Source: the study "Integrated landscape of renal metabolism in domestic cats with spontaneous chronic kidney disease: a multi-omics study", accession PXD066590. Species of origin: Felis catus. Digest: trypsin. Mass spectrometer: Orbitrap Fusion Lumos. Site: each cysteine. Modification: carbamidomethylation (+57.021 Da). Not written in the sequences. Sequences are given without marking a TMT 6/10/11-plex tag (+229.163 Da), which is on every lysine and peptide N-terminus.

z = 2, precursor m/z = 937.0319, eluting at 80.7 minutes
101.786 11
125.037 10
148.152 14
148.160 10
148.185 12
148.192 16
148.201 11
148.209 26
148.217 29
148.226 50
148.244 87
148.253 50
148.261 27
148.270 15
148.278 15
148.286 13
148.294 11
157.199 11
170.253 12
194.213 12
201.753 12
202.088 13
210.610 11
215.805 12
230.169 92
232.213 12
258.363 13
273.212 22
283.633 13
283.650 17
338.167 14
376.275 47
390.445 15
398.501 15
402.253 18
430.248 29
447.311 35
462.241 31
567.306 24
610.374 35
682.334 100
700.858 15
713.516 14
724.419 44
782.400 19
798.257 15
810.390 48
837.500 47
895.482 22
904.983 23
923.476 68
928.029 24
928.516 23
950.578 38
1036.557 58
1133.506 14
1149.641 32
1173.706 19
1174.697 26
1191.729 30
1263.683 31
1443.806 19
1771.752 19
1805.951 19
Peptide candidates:
  AEHDQLLLNYAK - confident, 99%
Modifications: only the fixed ones; Calculated monoisotopic mass: 1872.0511 Da; Error: -1.0 ppm; Matched intensity: 57%; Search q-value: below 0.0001; Order not fixed by the main ion series: A1-E2
Peak annotations:
m/z 230.169: intact tag
m/z 273.212: a1
m/z 376.275: y1
m/z 402.253: a2
m/z 430.248: b2
m/z 447.311: y2
m/z 462.241: b6(2+)
m/z 567.306: b3
m/z 610.374: y3
m/z 682.334: b4
m/z 724.419: y4
m/z 782.400: a5
m/z 810.390: b5
m/z 837.500: y5
m/z 895.482: a6
m/z 923.476: b6
m/z 928.029: precursor-18(2+)
m/z 928.516: precursor-17(2+)
m/z 950.578: y6
m/z 1036.557: b7
m/z 1149.641: b8
m/z 1174.697: y8-17
m/z 1191.729: y8
m/z 1263.683: b9
m/z 1443.806: y10